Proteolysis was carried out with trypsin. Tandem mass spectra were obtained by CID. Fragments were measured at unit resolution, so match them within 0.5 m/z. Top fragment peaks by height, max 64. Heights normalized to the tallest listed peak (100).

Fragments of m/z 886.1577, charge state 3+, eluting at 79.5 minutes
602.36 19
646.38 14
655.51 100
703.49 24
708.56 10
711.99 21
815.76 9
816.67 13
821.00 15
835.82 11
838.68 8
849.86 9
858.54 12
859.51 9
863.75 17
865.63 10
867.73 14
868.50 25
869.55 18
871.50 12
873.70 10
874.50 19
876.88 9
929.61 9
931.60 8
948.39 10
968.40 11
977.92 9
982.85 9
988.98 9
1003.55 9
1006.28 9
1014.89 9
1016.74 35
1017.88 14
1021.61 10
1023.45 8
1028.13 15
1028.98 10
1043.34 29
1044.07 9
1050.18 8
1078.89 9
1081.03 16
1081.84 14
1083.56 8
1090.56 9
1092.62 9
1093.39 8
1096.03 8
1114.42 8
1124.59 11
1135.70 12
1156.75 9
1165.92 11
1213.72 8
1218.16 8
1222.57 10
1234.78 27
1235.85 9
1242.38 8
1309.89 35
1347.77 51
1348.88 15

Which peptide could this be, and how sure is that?
  NVIFLSADAFGVLPPVSILTPEQTK: confident

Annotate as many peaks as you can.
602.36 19 y5
646.38 14 none
655.51 100 y12++
703.49 24 y6
708.56 10 none
711.99 21 y13++
815.76 9 none
816.67 13 y7
821.00 15 b16++
835.82 11 none
838.68 8 none
849.86 9 none
858.54 12 none
859.51 9 none
863.75 17 y16++
865.63 10 none
867.73 14 none
868.50 25 none
869.55 18 none
871.50 12 none
873.70 10 none
874.50 19 none
876.88 9 none
929.61 9 y8
931.60 8 b9
948.39 10 none
968.40 11 none
977.92 9 b19++
982.85 9 none
988.98 9 none
1003.55 9 none
1006.28 9 none
1014.89 9 none
1016.74 35 y9
1017.88 14 y9 isotope
1021.61 10 none
1023.45 8 none
1028.13 15 b20++
1028.98 10 none
1043.34 29 none
1044.07 9 none
1050.18 8 none
1078.89 9 none
1081.03 16 none
1081.84 14 none
1083.56 8 none
1090.56 9 none
1092.62 9 none
1093.39 8 none
1096.03 8 none
1114.42 8 none
1124.59 11 none
1135.70 12 b11
1156.75 9 none
1165.92 11 y22++
1213.72 8 none
1218.16 8 none
1222.57 10 y23++
1234.78 27 b12
1235.85 9 b12 isotope
1242.38 8 none
1309.89 35 y12
1347.77 51 b13
1348.88 15 b13 isotope

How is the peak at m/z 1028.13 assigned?
m/z 1028.13 is assigned as b20++, that is, the first 20 residues (NVIFLSADAFGVLPPVSILT), charge 2+.

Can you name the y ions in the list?
y5, y6, y7, y8, y9, y12, y13, y16, y22 and y23.

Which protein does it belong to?
Phosphoenolpyruvate carboxykinase (ATP) (pckA, A0A928GIM6, Xylanibacter ruminicola), residues 353 to 377.

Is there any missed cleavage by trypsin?
None present.